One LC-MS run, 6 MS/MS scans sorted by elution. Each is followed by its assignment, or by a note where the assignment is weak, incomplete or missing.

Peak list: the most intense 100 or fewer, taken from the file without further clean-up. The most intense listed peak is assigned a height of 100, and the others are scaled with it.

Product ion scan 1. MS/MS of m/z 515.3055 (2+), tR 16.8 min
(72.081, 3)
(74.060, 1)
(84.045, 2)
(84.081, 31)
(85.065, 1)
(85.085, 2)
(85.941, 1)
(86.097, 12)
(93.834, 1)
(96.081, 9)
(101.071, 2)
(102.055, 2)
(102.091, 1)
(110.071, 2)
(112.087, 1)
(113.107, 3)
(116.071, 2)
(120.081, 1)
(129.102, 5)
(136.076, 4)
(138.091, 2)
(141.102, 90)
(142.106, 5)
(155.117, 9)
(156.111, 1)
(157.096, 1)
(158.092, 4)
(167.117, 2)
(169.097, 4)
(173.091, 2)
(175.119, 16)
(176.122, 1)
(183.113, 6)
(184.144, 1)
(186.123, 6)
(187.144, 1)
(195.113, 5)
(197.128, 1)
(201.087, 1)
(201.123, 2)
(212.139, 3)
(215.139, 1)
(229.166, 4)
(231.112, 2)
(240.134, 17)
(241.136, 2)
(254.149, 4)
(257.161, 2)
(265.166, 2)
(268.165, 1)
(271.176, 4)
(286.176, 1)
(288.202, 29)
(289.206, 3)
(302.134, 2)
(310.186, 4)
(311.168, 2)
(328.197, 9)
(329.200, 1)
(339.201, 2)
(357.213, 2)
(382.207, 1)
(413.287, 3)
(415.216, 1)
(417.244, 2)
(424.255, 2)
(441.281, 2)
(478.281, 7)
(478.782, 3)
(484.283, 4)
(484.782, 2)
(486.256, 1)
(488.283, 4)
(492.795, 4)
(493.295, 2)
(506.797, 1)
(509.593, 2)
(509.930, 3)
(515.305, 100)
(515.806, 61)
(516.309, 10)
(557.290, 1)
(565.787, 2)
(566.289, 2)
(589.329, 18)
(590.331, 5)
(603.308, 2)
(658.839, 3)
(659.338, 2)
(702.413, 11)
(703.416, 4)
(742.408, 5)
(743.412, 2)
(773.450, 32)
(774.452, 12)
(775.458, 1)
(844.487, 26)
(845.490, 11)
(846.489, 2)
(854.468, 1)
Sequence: [Carbamidomethyl]-KAAITAEIR
Chance of being right: 0.80
Other possibilities: K[Carbamidomethyl]AAITAEIR (0.10)
Ion assignments for the leading candidate: [(175.119, "y1"), (288.202, "y2"), (417.244, "y3"), (488.283, "y4"), (589.329, "y5"), (702.413, "y6"), (773.450, "y7"), (844.487, "y8"), (186.123, "b1"), (257.161, "b2"), (328.197, "b3"), (441.281, "b4"), (742.408, "b7"), (158.092, "y1-NH3"), (271.176, "y2-NH3"), (240.134, "b2-NH3"), (310.186, "b3-H2O"), (311.168, "b3-NH3"), (424.255, "b4-NH3"), (212.139, "b4-H2O++"), (229.166, "a2"), (413.287, "a4"), (506.797, "p-NH3++"), (515.305, "p++"), (173.091, "internal TA"), (187.144, "internal IT-CO"), (197.128, "internal IT-H2O"), (201.087, "internal AE"), (215.139, "internal IT"), (268.165, "internal AIT-H2O"), (286.176, "internal AIT"), (302.134, "internal TAE"), (357.213, "internal AAIT"), (415.216, "internal ITAE"), (74.060, "imm(T)"), (84.045, "imm(E-H2O)"), (84.081, "imm(K-NH3)"), (86.097, "imm(L/I)"), (102.055, "imm(E)"), (112.087, "imm(R-NH3)"), (85.085, "imm(K-NH3) isotope"), (176.122, "y1 isotope"), (241.136, "b2-NH3 isotope"), (289.206, "y2 isotope"), (329.200, "b3 isotope"), (515.806, "p++ isotope"), (516.309, "p++ 2nd isotope"), (590.331, "y5 isotope"), (703.416, "y6 isotope"), (743.412, "b7 isotope"), (774.452, "y7 isotope"), (775.458, "y7 2nd isotope"), (845.490, "y8 isotope"), (846.489, "y8 2nd isotope")]

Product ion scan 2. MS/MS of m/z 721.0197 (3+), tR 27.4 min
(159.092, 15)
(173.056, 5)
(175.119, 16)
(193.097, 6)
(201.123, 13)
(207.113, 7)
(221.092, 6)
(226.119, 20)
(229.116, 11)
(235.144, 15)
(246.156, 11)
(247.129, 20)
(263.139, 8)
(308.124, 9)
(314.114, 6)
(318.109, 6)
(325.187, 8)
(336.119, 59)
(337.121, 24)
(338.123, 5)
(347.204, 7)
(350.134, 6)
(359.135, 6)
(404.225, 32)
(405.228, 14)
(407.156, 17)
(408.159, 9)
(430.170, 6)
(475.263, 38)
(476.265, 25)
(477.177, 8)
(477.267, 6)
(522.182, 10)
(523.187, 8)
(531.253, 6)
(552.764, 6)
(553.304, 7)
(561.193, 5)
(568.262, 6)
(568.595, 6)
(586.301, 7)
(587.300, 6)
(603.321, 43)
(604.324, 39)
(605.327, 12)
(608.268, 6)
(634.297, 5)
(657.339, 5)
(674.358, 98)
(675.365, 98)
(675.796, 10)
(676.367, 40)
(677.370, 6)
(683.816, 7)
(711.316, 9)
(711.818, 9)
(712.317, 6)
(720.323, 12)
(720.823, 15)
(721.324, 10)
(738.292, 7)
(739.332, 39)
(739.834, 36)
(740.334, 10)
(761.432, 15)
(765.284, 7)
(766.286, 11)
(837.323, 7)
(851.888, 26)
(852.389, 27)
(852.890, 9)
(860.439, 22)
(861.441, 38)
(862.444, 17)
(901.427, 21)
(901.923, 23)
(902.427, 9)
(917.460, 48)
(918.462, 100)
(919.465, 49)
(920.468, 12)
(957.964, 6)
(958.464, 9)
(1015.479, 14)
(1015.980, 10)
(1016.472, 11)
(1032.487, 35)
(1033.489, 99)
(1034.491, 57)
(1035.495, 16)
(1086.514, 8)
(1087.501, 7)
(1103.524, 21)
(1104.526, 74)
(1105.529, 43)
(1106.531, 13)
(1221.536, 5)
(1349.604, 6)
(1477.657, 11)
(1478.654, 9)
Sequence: VYAGNEHNH[Carbamidomethyl]AAQQPQVLDI
Chance of being right: 0.15
Other possibilities: VYAGNEH[Carbamidomethyl]NHAAQQPQVLDI (0.15); VYAGNE[Carbamidomethyl]HNHAAQQPQVLDI (0.05)
Ion assignments for the leading candidate: [(247.129, "y2"), (263.139, "b2"), (1221.536, "b11"), (1349.604, "b12"), (1477.657, "b13"), (739.332, "b13++"), (851.888, "b15++"), (901.427, "b16++"), (957.964, "b17++"), (1015.479, "b18++"), (229.116, "y2-H2O"), (235.144, "a2"), (739.834, "b13++ isotope"), (740.334, "b13++ 2nd isotope"), (852.389, "b15++ isotope"), (852.890, "b15++ 2nd isotope"), (901.923, "b16++ isotope"), (902.427, "b16++ 2nd isotope"), (958.464, "b17++ isotope"), (1015.980, "b18++ isotope"), (1478.654, "b13 isotope")]

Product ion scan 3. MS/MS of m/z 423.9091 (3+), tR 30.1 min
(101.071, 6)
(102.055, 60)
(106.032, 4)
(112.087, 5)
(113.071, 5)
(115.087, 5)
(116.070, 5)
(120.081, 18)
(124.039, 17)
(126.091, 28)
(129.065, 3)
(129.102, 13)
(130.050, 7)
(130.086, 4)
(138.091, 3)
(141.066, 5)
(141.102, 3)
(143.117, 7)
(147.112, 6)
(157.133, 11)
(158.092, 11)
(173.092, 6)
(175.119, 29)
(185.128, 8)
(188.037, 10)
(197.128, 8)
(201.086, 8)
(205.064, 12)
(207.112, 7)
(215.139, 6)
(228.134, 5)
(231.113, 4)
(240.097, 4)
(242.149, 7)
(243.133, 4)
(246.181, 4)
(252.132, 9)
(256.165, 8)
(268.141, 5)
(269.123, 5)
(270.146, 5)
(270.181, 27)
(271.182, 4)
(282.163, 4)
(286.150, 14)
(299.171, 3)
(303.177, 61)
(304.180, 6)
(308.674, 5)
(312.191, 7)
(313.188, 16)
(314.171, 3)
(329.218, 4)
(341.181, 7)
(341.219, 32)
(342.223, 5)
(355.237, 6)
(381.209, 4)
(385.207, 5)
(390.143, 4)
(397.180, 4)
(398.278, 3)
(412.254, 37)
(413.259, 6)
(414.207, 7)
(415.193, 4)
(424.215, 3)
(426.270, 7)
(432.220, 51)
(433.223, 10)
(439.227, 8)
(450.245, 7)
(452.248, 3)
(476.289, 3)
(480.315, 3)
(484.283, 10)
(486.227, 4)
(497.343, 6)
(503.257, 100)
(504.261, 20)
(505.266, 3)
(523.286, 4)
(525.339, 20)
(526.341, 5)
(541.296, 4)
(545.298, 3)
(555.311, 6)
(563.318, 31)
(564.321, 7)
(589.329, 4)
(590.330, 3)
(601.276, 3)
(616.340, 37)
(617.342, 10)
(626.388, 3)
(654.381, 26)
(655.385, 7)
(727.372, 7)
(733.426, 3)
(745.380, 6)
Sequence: [Acetyl]-VKAALELAEQR
Chance of being right: 0.50
Other possibilities: VK[Acetyl]AALELAEQR (0.40)
Ion assignments for the leading candidate: [(175.119, "y1"), (303.177, "y2"), (432.220, "y3"), (503.257, "y4"), (252.132, "y4++"), (616.340, "y5"), (308.674, "y5++"), (745.380, "y6"), (270.181, "b2"), (341.219, "b3"), (412.254, "b4"), (525.339, "b5"), (654.381, "b6"), (158.092, "y1-NH3"), (286.150, "y2-NH3"), (414.207, "y3-H2O"), (415.193, "y3-NH3"), (486.227, "y4-NH3"), (727.372, "y6-H2O"), (497.343, "a5"), (626.388, "a6"), (157.133, "internal AL-CO"), (173.092, "internal AE-CO"), (185.128, "internal AL"), (201.086, "internal AE"), (215.139, "internal LE-CO"), (243.133, "internal LE"), (256.165, "internal AAL"), (314.171, "internal ALE"), (385.207, "internal AALE"), (101.071, "imm(Q)"), (102.055, "imm(E)"), (112.087, "imm(R-NH3)"), (271.182, "b2 isotope"), (304.180, "y2 isotope"), (342.223, "b3 isotope"), (413.259, "b4 isotope"), (433.223, "y3 isotope"), (504.261, "y4 isotope"), (505.266, "y4 2nd isotope"), (526.341, "b5 isotope"), (617.342, "y5 isotope"), (655.385, "b6 isotope")]

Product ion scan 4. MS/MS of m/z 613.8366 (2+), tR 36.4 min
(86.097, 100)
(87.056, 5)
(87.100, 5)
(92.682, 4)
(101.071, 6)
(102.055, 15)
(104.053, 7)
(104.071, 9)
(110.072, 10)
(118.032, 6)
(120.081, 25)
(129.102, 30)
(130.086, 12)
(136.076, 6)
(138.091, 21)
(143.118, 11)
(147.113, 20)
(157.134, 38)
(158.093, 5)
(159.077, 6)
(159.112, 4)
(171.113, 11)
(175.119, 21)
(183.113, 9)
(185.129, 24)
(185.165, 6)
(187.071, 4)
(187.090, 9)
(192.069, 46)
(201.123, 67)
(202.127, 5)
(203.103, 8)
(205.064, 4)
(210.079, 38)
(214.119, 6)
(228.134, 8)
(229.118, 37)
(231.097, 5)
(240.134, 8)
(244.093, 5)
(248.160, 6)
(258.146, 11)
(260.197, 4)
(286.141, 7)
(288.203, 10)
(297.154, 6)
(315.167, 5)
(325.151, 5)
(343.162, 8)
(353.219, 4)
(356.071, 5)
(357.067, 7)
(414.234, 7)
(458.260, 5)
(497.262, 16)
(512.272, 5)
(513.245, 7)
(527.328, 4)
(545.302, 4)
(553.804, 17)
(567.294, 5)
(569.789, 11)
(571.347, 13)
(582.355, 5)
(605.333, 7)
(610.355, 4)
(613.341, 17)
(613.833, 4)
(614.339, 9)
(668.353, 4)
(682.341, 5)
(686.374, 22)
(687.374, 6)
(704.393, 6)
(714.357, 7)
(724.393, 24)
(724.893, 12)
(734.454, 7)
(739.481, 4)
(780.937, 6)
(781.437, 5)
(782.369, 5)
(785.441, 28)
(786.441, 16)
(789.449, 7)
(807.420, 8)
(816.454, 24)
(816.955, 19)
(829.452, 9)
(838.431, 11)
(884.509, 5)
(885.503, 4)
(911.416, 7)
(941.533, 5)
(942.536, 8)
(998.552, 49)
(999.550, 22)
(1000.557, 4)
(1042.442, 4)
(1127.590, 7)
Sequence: VEGGVVDLN[Ammonia-loss]TLK
Chance of being right: 0.70
Ion assignments: [(147.113, "y1"), (260.197, "y2"), (458.260, "y4"), (571.347, "y5"), (686.374, "y6"), (785.441, "y7"), (884.509, "y8"), (941.533, "y9"), (998.552, "y10"), (1127.590, "y11"), (229.118, "b2"), (286.141, "b3"), (343.162, "b4"), (129.102, "y1-H2O"), (130.086, "y1-NH3"), (325.151, "b4-H2O"), (201.123, "a2"), (258.146, "a3"), (315.167, "a4"), (613.833, "p++"), (214.119, "internal GGV"), (244.093, "internal EGG"), (86.097, "imm(L/I)"), (102.055, "imm(E)"), (87.100, "imm(L/I) isotope"), (202.127, "a2 isotope"), (687.374, "y6 isotope"), (786.441, "y7 isotope"), (999.550, "y10 isotope"), (1000.557, "y10 2nd isotope")]

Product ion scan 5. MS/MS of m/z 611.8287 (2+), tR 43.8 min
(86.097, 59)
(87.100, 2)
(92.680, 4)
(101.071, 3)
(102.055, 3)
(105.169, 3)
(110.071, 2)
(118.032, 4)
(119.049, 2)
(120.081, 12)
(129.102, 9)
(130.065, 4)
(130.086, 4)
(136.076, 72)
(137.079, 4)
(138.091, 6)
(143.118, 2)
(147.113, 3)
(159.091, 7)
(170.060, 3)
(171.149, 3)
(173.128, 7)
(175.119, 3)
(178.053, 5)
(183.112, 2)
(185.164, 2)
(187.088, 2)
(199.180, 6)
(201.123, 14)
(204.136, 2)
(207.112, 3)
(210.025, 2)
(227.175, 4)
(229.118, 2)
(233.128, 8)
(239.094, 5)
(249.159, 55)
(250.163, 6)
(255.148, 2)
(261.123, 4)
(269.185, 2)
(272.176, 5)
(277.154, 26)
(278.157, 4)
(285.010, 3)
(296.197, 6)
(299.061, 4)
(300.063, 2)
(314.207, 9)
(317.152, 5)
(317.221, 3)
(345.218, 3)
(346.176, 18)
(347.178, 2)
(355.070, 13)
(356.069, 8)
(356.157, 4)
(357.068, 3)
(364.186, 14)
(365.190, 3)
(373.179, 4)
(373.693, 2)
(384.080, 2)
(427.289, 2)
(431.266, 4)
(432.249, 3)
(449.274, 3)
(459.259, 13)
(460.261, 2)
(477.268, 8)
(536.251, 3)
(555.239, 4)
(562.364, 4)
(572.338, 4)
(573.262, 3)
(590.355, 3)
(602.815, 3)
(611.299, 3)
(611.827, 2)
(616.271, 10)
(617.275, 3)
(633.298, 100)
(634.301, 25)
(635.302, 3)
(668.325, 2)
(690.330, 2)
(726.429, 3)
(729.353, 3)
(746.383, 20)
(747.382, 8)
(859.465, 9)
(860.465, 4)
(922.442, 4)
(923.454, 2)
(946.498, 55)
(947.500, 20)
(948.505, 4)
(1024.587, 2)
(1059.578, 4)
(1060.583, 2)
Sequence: YLSLLPYTD[Dehydrated]R
Chance of being right: 0.55
Other possibilities: YLSLLPYT[Dehydrated]DR (0.30)
Ion assignments for the leading candidate: [(175.119, "y1"), (373.179, "y3"), (536.251, "y4"), (633.298, "y5"), (317.152, "y5++"), (746.383, "y6"), (373.693, "y6++"), (859.465, "y7"), (946.498, "y8"), (1059.578, "y9"), (277.154, "b2"), (364.186, "b3"), (477.268, "b4"), (590.355, "b5"), (356.157, "y3-NH3"), (616.271, "y5-NH3"), (729.353, "y6-NH3"), (346.176, "b3-H2O"), (459.259, "b4-H2O"), (572.338, "b5-H2O"), (249.159, "a2"), (449.274, "a4"), (602.815, "p-H2O++"), (611.827, "p++"), (173.128, "internal LS-CO"), (183.112, "internal LS-H2O"), (199.180, "internal LL-CO"), (201.123, "internal LS"), (227.175, "internal LL"), (233.128, "internal PY-CO"), (261.123, "internal PY"), (296.197, "internal LSL-H2O"), (314.207, "internal LSL"), (427.289, "internal LSLL"), (86.097, "imm(L/I)"), (136.076, "imm(Y)"), (87.100, "imm(L/I) isotope"), (137.079, "imm(Y) isotope"), (250.163, "a2 isotope"), (278.157, "b2 isotope"), (347.178, "b3-H2O isotope"), (365.190, "b3 isotope"), (460.261, "b4-H2O isotope"), (617.275, "y5-NH3 isotope"), (634.301, "y5 isotope"), (635.302, "y5 2nd isotope"), (747.382, "y6 isotope"), (860.465, "y7 isotope"), (947.500, "y8 isotope"), (948.505, "y8 2nd isotope"), (1060.583, "y9 isotope")]

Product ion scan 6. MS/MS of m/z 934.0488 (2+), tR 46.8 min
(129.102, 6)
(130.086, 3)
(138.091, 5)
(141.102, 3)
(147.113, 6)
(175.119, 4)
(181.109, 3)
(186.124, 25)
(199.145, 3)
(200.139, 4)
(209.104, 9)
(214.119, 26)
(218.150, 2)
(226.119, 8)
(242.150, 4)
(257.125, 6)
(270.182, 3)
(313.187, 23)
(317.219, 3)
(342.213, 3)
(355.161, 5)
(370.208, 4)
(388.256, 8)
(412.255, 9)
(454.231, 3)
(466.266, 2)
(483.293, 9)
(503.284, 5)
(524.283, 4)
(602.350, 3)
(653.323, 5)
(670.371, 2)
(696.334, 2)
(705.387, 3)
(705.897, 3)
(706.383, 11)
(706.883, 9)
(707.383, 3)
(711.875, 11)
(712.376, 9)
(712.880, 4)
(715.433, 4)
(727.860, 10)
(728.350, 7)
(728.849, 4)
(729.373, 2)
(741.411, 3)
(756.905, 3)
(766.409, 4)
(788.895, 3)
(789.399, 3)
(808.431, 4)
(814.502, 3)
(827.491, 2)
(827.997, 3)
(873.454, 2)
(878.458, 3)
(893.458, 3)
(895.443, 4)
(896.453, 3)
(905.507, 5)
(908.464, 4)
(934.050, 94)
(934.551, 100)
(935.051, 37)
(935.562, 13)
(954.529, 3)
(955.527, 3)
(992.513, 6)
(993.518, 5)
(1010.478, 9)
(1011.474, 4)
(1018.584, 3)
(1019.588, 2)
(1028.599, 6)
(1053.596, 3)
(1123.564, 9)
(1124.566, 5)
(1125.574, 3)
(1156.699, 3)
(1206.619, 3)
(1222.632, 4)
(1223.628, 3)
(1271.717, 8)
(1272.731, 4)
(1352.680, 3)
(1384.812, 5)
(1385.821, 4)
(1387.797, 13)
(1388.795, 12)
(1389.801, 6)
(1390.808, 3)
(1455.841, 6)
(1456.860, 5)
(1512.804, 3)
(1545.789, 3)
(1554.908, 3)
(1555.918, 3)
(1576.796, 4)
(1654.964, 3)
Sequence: [Carbamidomethyl]-GVVVAIDKDVVLVDAGLK
Chance of being right: 0.70
Ion assignments: [(147.113, "y1"), (317.219, "y3"), (388.256, "y4"), (503.284, "y5"), (602.350, "y6"), (715.433, "y7"), (814.502, "y8"), (1028.599, "y10"), (1156.699, "y11"), (1271.717, "y12"), (1384.812, "y13"), (1455.841, "y14"), (1554.908, "y15"), (827.491, "y16++"), (214.119, "b2"), (313.187, "b3"), (412.255, "b4"), (483.293, "b5"), (954.529, "b9"), (1053.596, "b10"), (129.102, "y1-H2O"), (130.086, "y1-NH3"), (186.124, "a2"), (934.050, "p++"), (242.150, "internal AGL"), (270.182, "internal VVA"), (827.997, "y16++ isotope"), (934.551, "p++ isotope"), (935.051, "p++ 2nd isotope"), (955.527, "b9 isotope"), (1272.731, "y12 isotope"), (1385.821, "y13 isotope"), (1555.918, "y15 isotope")]

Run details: Recorded for this sample: method: data-dependent acquisition. The proteins were cleaved with trypsin. Ions fragmented via HCD.